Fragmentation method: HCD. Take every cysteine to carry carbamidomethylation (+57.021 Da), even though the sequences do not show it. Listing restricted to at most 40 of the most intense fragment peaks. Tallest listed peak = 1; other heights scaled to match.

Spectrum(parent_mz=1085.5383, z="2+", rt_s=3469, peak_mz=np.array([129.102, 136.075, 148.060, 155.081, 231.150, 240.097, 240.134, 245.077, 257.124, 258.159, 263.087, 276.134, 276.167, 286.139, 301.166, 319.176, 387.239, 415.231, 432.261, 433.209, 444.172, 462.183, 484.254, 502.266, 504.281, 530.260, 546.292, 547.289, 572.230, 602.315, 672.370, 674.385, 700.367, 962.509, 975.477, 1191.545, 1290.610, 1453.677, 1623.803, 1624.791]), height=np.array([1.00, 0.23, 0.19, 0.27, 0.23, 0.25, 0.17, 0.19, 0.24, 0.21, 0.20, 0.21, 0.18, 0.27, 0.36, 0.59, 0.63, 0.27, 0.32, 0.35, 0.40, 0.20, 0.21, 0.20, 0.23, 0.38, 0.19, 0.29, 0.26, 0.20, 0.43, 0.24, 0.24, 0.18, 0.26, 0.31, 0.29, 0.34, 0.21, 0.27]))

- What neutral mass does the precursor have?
  2169.062 Da, found by subtracting 1.00728 from the m/z and multiplying the difference by 2.

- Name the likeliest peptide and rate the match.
  [Carbamyl]-KFLDGIYVSEKGTVQQADE
Match confidence: high
Alternatives: none close

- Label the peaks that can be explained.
  319.176	b2
444.172	y4-H2O
530.260	b4-NH3
301.166	b2-H2O
433.209	FLDG internal
1453.677	y13
432.261	b3
1191.545	y11
1290.610	y12
547.289	b4
286.139	LDG internal
415.231	b3-NH3
572.230	y5-H2O
975.477	y9
257.124	QQ internal
700.367	b6-NH3
136.075	imm(Y)
1623.803	y15
462.183	y4
263.087	y2
148.060	y1
245.077	y2-H2O
962.509	b8-NH3

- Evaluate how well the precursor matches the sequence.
  Calculation gives m/z 1085.5368, hence an error of +1.4 ppm.